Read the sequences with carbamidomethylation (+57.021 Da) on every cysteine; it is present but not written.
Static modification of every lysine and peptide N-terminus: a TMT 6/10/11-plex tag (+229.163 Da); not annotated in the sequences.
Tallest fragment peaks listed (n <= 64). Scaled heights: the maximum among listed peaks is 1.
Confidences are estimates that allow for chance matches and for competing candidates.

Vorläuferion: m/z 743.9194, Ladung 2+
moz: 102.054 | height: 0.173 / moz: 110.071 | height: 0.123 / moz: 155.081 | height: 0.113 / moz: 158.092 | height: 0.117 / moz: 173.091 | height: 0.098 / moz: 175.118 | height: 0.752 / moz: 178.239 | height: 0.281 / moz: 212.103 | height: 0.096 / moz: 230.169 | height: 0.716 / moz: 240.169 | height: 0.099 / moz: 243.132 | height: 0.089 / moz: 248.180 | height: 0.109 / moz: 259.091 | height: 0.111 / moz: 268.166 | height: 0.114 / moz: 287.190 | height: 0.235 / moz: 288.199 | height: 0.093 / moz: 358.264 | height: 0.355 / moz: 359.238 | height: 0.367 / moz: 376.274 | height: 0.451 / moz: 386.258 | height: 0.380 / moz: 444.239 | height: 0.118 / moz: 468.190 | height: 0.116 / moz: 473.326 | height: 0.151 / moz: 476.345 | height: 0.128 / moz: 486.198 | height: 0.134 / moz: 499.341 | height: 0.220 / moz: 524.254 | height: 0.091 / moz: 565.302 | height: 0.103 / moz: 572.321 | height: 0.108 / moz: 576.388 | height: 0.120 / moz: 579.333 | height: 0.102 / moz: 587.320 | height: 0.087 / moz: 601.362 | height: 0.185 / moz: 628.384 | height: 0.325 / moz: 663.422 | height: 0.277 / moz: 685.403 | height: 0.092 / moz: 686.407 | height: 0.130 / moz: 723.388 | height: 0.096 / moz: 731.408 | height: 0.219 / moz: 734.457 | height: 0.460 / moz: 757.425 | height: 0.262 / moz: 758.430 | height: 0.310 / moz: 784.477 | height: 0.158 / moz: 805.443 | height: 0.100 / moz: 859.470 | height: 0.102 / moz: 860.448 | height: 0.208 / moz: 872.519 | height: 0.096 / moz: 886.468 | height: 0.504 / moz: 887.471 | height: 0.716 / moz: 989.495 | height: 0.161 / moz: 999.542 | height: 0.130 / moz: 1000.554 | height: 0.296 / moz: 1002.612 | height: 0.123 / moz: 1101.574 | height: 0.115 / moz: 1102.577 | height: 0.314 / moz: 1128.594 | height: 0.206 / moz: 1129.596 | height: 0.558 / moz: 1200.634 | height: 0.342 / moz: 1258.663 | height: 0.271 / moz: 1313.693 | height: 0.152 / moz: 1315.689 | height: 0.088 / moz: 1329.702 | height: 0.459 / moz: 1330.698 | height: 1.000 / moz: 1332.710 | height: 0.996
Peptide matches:
#1 GVLEEELEAIR, 99%
Chemical formula: C62[13C]4H112N15[15N]O22
Monoisotopic mass: 1485.8242 Da
Precursor error: +0.1 ppm
Bond coverage: 10 of 10
Source protein: Aminotransferase class I/classII large domain-containing protein (GCAT, A0ABI8A3Y7)
Position in protein: 29-39
Observed mass: 1485.824 Da
Residues the ladder does not order: none
Fragment matches: Imm-E = 102.054, y1-NH3 = 158.092, y1 = 175.118, intact tag = 230.169, b1 = 287.190, y2 = 288.199, a2 = 358.264, y3 = 359.238, b2 = 386.258, b3 = 499.341, y5 = 601.362, b4 = 628.384, b5 = 757.425, b6 = 886.468, b7 = 999.542, y9 = 1101.574, b8 = 1128.594, y10 = 1200.634

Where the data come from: Source species: Felis catus. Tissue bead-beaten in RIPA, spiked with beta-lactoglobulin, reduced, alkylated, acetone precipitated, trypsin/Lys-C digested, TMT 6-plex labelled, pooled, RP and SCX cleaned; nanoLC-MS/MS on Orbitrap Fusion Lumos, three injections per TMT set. Experimental condition: material: kidney cortex. Proteolysis: trypsin. Tandem mass spectra were obtained on Orbitrap Fusion Lumos.